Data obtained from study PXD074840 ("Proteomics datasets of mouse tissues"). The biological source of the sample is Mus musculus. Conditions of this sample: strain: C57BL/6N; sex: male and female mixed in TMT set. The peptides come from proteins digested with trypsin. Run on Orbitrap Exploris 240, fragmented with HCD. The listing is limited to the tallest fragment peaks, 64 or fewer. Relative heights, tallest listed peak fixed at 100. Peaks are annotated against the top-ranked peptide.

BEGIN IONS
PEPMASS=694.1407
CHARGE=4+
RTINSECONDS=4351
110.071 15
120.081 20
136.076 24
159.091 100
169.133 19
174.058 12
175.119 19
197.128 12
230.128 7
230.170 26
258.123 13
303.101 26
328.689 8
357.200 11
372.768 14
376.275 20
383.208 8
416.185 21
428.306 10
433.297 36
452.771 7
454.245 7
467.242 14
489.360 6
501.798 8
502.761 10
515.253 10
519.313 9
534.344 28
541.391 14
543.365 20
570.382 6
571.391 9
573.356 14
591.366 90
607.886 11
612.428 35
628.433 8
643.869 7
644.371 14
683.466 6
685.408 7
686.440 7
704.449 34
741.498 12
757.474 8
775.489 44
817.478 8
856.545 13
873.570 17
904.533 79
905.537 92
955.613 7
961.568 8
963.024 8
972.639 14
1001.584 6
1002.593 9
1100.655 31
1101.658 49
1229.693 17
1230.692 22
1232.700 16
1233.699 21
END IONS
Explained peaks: tag ion (230.170) | F immonium (120.081) | y1 (175.119) | y7 (741.498) | b5-NH3^2 (357.200) | y5 (571.391) | y9 (1002.593)
Suggested sequence: TGVK[TMT6plex]DLTAVSNNAGVDNFGLGLLLR (uncertain, 60%)
Observed mass: 2772.534 Da